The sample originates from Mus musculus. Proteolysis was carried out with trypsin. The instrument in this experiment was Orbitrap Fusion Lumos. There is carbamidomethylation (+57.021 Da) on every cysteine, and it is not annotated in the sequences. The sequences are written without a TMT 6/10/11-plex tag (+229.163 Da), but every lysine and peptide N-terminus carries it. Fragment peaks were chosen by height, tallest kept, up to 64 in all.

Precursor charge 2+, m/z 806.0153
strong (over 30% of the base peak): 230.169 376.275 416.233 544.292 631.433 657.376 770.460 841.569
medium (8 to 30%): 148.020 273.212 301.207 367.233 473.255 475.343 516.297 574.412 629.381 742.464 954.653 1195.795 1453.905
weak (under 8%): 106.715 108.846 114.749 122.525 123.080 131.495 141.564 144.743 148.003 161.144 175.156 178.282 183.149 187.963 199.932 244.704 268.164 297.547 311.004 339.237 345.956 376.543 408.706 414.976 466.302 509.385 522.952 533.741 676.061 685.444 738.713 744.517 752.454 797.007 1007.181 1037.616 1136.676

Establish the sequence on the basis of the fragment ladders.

Precursor neutral mass is 1610.016 Da (m/z 806.0153, charge state 2+).

The y series goes from the C-terminus, and its starting value is water plus a proton (19.018):
y1 376.275: +357.257 = K(+229.16)
y2 475.343: +99.068 = V
y3 574.412: +99.069 = V
y4 631.433: +57.021 = G
y5 744.517: +113.084 = L/I
y6 841.569: +97.052 = P
y7 954.653: +113.084 = L/I
y 1195.795: +241.142 = a mass that would fit L/I + Q
The gap from the last y ion to the whole peptide (MH+) is 415.23, which corresponds to a mass that would fit W, or A + D, or E + G, after taking off the terminal +229.16

Reading the b ions from the N-terminus, with a proton (1.007) as the start:
b1 301.207: +300.200 = A with the terminal +229.16
b2 416.233: +115.026 = D
b3 473.255: +57.022 = G
b4 544.292: +71.037 = A
b5 657.376: +113.084 = L/I
b6 770.460: +113.084 = L/I
b 1037.616: +267.156 = an unassigned stretch
b 1136.676: +99.060 = V
Mass difference, last b ion to MH+ minus H2O: 456.34 = a mass that would fit K(+229.16) + V

The matched peptide is ADGALLPIGVVK, calculated mass 1610.017 Da. Caveat: nothing in these steps tells L from I.

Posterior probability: 99%
Annotated peaks: 376.28 y1, 475.34 y2, 574.41 y3, 631.43 y4, 744.52 y5, 841.57 y6, 954.65 y7, 1195.80 y10, 301.21 b1, 416.23 b2, 473.26 b3, 544.29 b4, 657.38 b5, 770.46 b6, 1037.62 b9, 1136.68 b10, 752.45 b6-H2O, 273.21 a1, 516.30 a4, 629.38 a5, 742.46 a6, 797.01 p-H2O 2+, 268.16 internal-PIG, 367.23 internal-PIGV, 466.30 internal-PIGVV, 230.17 cleaved tag